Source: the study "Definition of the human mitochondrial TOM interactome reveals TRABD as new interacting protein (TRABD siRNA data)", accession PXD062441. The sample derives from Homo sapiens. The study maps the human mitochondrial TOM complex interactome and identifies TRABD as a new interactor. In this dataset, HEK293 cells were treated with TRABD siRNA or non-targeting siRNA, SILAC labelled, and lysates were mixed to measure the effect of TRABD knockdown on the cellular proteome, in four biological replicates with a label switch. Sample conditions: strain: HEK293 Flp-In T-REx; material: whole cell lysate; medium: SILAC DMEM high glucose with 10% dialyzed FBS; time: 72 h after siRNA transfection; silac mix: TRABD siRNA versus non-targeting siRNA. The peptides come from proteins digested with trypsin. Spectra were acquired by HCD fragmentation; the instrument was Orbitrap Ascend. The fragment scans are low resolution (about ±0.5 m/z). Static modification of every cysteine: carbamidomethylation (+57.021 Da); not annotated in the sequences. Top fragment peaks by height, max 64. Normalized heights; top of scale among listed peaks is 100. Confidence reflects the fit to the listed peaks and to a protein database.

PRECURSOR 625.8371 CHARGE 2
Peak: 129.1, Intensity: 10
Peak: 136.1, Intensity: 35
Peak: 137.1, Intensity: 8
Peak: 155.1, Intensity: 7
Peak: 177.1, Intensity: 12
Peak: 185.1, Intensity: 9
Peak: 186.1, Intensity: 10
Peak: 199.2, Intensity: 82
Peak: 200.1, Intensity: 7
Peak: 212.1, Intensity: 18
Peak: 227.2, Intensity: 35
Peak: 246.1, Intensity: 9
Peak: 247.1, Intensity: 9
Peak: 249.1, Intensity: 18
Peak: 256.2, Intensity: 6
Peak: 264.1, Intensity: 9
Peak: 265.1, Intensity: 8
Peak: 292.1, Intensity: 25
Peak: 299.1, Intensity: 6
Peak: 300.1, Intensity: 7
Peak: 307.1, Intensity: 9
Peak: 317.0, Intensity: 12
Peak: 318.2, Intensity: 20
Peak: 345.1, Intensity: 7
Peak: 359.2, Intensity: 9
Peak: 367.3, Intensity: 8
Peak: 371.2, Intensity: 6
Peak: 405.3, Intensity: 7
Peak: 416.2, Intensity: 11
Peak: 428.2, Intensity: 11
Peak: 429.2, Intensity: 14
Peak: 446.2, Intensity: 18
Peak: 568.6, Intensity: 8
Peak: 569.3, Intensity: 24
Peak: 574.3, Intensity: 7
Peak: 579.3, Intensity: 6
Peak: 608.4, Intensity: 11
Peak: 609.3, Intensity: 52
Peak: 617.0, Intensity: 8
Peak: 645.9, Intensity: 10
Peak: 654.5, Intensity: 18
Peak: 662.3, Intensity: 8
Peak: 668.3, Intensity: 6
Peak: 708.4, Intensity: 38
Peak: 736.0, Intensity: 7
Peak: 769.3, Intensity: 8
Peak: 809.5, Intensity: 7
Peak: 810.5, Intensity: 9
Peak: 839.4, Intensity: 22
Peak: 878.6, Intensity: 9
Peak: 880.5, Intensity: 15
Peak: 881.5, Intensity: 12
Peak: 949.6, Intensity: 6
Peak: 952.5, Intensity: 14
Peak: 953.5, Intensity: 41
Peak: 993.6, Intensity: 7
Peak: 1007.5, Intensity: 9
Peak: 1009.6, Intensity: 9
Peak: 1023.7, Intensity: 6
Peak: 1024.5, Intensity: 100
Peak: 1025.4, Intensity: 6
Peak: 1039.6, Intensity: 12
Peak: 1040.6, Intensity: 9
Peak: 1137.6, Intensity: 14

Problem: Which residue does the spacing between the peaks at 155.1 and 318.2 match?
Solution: Gap: 163.1 | Match: tyrosine (Y) | Residue mass: 163.1

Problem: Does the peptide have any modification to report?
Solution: Yes, the peptide bears a heavy SILAC label on K10.

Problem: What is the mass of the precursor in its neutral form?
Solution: A neutral mass of 1249.660 Da follows from (m/z − 1.00728) × 2.

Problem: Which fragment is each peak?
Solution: y1 155.1; y2 318.2; y3 446.2; y4 609.3; y5 708.4; y6 839.4; y7 953.5; y8 1024.5; y9 1137.6; y9(2+) 569.3; b2 227.2; y2-H2O 300.1; y3-H2O 428.2; y3-NH3 429.2; y8-NH3 1007.5; a2 199.2; parent-H2O(2+) 617.0; immonium Y 136.1; y8 iso1 1025.4

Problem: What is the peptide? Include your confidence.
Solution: {"LLANMVYQYK[+8.0142]": "firm, 99%"}

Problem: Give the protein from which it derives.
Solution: Proteasome subunit beta type-5 (PSMB5, P28074), residues 141 to 150.

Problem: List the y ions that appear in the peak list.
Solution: y1, y2, y3, y4, y5, y6, y7, y8 and y9.

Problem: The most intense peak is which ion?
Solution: It is y8 at m/z 1024.5: the last 8 residues (ANMVYQYK), charge 1+.